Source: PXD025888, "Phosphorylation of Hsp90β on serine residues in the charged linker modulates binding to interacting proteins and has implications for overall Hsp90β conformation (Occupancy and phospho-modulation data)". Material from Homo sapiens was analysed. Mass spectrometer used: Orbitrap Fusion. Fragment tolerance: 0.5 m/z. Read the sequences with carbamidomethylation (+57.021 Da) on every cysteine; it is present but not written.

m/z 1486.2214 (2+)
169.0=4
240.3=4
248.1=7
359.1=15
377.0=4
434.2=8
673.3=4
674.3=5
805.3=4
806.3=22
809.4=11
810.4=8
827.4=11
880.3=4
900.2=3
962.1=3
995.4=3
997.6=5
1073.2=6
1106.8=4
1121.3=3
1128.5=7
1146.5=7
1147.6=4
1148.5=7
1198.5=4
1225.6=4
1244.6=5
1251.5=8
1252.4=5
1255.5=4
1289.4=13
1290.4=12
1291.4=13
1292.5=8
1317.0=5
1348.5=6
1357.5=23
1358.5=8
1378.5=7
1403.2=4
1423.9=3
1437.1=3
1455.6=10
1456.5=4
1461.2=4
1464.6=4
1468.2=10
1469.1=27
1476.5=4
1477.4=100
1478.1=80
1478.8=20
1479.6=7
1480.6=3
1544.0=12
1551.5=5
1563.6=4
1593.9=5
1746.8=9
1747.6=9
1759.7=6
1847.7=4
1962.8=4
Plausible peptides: unassigned
Precursor neutral mass: 2970.428 Da